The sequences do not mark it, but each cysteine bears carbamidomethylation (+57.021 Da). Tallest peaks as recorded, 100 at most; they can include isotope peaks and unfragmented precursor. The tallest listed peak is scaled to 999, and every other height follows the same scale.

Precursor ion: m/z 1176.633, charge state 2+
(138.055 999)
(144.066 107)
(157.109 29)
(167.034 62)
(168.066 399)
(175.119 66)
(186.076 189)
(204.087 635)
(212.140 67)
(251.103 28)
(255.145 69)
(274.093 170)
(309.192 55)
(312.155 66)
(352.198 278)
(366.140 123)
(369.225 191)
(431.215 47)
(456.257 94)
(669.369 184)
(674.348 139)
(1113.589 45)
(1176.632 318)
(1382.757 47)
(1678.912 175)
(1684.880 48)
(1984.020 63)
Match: DTLTSRPAQGIVTTLENVSPPR
Match confidence: 90%
Competing matches: none
Share of listed intensity explained: 39% | Cleavages seen: 8 of 21 | Source protein: Fibronectin (FN1, Q28377) | Location: 1888-1909 | Neutral mass: 2351.251 Da | Order not fixed by the main ion series: D1-T4, S5-R6, P7-Q9, G10-V12, T13-E16, N17-V18
Fragment annotation: prec(2+) = 1176.63, y3-17 = 352.20, y3 = 369.23, y6 = 669.37, y16 = 1678.91, b6 = 674.35, y4 = 456.26, y2-17 = 255.15, b3-18 = 312.16, y1 = 175.12, b19 = 1984.02, y13 = 1382.76, b4 = 431.22, y10 = 1113.59, y1-18 = 157.11

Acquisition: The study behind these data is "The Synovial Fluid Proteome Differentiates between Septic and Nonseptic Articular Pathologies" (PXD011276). The sample derives from Equus caballus. Conditions of this sample: material: synovial fluid; health: osteoarthritis; extract: ProteoMiner low-abundance protein enrichment, on-bead tryptic digest. The protease used was trypsin. These spectra were measured on Q Exactive.